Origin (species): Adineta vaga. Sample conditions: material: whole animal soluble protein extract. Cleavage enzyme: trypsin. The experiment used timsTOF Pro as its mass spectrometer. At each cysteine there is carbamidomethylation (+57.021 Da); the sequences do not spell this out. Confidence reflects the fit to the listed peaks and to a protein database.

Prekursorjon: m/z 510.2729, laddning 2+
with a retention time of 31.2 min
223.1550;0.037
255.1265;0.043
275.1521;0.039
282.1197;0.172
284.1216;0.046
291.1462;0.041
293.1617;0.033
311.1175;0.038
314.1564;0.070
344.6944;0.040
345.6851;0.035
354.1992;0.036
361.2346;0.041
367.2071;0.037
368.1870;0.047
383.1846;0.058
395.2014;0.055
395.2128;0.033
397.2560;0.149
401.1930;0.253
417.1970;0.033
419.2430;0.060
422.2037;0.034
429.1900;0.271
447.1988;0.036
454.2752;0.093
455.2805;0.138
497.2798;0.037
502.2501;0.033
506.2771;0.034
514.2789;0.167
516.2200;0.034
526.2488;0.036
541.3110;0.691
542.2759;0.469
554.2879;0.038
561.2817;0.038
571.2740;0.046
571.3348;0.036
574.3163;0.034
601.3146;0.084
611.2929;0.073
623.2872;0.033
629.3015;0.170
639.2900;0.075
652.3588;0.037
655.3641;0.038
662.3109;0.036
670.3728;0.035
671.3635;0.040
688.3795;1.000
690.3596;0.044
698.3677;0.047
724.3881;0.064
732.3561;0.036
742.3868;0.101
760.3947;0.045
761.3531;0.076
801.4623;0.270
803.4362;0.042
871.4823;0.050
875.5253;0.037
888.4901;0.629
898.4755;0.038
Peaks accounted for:
y(3)	397.2560
y(4)	454.2752
y(5)	541.3110
y(6)	688.3795
y(6)²⁺	344.6944
y(7)	801.4623
y(8)	888.4901
b(6)	623.2872
y(6)-H2O	670.3728
b(3)-H2O	314.1564
int(SGH)	282.1197
int(SGHI)	395.2014
int(FSGH)	429.1900
Peptide matches:
* MSIFSGHIK, probability 0.99
Mods: none
Chemical formula: C46H74N12O12S
Monoisotopic mass: 1018.5270 Da
Error: +4.2 ppm
Matched intensity: 52%
Bonds covered: 6 of 8
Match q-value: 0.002